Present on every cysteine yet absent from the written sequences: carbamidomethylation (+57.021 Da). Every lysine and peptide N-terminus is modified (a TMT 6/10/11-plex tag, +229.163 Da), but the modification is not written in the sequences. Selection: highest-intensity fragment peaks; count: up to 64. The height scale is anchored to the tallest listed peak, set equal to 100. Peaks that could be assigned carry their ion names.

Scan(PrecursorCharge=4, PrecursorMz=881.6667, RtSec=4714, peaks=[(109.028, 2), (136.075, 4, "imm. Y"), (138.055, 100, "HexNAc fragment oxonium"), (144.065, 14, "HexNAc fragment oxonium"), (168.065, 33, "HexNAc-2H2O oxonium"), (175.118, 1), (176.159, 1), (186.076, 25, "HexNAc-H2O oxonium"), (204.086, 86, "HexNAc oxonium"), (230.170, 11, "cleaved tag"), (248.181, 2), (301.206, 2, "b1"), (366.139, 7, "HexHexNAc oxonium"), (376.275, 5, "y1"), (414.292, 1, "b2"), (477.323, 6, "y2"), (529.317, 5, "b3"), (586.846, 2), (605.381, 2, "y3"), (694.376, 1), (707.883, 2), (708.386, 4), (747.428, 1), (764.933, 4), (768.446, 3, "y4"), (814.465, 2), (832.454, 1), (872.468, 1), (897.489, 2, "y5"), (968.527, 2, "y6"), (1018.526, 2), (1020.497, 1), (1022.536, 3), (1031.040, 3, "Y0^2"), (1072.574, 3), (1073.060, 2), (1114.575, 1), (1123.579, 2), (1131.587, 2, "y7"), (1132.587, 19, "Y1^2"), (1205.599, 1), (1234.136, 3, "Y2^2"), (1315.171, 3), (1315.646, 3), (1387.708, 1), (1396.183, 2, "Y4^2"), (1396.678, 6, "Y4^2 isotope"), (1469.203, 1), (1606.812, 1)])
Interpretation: ALDN[+1460.5288]SSLYAEYQTK isolated at M+2 90%
PTMs: an N-glycan of composition HexNAc4Hex4 on N4 | Calculated monoisotopic mass: 3520.6120 Da | Matched intensity: 87% | Neutral mass: 3522.638 Da (M+2 peak) | Order not shown by the fragments: N4-L7

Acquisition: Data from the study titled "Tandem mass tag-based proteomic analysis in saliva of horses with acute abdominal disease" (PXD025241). The analysed material came from Equus caballus. Sample conditions: material: saliva; mixed conditions: acute abdominal disease and healthy horses with pooled internal standard. Cleavage enzyme: trypsin. Which instrument? Q Exactive Plus.